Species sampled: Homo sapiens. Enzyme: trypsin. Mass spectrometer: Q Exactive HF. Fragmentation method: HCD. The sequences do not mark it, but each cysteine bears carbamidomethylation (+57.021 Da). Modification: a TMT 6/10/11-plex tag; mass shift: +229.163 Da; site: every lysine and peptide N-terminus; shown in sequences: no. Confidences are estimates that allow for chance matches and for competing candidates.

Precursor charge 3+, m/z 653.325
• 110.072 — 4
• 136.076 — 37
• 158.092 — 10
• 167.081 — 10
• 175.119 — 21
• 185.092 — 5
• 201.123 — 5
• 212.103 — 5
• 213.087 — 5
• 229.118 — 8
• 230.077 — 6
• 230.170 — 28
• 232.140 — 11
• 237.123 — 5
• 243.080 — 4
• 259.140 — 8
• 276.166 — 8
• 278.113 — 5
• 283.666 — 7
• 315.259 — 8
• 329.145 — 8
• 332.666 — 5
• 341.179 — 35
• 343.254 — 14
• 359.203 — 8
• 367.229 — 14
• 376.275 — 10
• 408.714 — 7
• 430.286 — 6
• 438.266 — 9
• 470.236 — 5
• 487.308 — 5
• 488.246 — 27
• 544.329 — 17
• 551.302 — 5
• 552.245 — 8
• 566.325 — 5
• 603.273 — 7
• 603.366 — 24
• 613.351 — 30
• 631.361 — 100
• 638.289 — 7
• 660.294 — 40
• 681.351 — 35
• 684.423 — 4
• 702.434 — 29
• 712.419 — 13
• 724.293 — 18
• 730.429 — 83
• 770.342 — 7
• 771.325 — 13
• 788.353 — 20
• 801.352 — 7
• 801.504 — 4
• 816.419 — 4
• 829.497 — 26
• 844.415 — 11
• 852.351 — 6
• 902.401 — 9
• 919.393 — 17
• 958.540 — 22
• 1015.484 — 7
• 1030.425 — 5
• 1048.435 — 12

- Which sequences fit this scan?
  HAQDYVLTYNYEGR, firm

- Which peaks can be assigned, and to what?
  110.072 is immonium H | 136.076 is immonium Y | 158.092 is y1-NH3 | 175.119 is y1 | 230.170 is cleaved tag | 232.140 is y2 | 283.666 is b3 2+ | 332.666 is b4-NH3 2+ | 341.179 is b4 2+ | 367.229 is b1 | 438.266 is b2 | 566.325 is b3 | 638.289 is y5 | 681.351 is b4 | 801.352 is y6 | 816.419 is a5 | 844.415 is b5 | 902.401 is y7 | 1015.484 is y8

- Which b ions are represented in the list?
  b1, b2, b3, b4 and b5.

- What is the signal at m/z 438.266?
  It is b2 at m/z 438.266: the first 2 residues (HA), charge 1+.